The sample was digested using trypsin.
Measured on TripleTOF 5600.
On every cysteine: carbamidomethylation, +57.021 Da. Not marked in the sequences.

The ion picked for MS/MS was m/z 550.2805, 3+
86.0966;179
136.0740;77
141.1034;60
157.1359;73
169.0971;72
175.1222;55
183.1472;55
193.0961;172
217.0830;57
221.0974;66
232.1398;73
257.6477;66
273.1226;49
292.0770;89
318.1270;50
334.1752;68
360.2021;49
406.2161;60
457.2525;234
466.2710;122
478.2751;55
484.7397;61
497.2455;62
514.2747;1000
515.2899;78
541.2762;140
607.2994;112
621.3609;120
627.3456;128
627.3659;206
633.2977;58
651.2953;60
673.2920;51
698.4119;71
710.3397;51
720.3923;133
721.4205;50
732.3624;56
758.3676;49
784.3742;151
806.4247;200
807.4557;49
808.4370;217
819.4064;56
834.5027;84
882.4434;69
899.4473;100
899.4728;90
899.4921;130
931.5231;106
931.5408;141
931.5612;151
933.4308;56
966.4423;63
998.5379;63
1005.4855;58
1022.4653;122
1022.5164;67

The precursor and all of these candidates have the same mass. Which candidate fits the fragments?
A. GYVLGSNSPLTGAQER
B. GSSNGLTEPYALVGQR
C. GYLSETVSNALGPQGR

The answer is C.

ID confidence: firm
Assignments:
86.0966 → imm L/I
136.0740 → imm Y
175.1222 → y1
193.0961 → a2
217.0830 → int SE
232.1398 → y2
334.1752 → b3
360.2021 → y3
457.2525 → y4
497.2455 → y5-NH3
514.2747 → y5
627.3659 → y6
633.2977 → b6-H2O
651.2953 → b6
732.3624 → b7-H2O
882.4434 → y9-NH3
899.4728 → y9
933.4308 → b9-H2O
998.5379 → y10
1022.4653 → b10